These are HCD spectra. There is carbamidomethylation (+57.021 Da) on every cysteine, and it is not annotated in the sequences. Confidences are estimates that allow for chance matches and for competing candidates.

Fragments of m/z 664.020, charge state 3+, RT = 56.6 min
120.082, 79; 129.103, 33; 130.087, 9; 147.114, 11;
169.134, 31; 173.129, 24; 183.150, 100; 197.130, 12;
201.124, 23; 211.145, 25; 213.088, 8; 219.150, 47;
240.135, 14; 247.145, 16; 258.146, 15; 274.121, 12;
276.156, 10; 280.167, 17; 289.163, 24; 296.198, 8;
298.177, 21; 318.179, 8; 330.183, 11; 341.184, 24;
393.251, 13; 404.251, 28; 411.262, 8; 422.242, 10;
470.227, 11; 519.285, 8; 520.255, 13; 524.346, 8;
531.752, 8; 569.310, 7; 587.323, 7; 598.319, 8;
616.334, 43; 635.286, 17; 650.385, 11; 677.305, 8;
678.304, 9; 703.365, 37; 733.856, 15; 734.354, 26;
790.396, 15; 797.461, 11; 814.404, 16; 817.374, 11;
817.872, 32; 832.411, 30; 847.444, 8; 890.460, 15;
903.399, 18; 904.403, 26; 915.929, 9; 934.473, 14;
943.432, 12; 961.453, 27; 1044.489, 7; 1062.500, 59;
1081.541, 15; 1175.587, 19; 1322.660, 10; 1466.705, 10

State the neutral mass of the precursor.
Computed: 1989.038 Da. Method: (m/z − 1.00728) × 3.

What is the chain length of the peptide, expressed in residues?
18 residues.

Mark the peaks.
147.11,y1
276.16,y2
404.25,y3
519.29,y4
616.33,y5
703.37,y6
832.41,y7
961.45,y8
1062.50,y9
531.75,y9++
1175.59,y10
1322.66,y11
1466.71,y13
733.86,y13++
790.40,y14++
890.46,y16++
211.15,b2
298.18,b3
411.26,b4
524.35,b5
129.10,y1-H2O
130.09,y1-NH3
258.15,y2-H2O
598.32,y5-H2O
814.40,y7-H2O
943.43,y8-H2O
1044.49,y9-H2O
280.17,b3-H2O
393.25,b4-H2O
650.39,b7-H2O
797.46,b8-H2O
183.15,a2
173.13,IS-CO internal
201.12,IS internal
213.09,PD internal
341.18,PDK internal
470.23,PDKE internal
120.08,F immonium
734.35,y13++ iso1

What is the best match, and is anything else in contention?
PISLLGSFLTEESPDKEK
Posterior probability: 99%

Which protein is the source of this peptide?
Rho guanine nucleotide exchange factor 35 (ARHGEF35, A5YM69), residues 462 to 479.

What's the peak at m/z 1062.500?
The peak at m/z 1062.500 is the ion y9, which here means the last 9 residues (TEESPDKEK), charge 1+.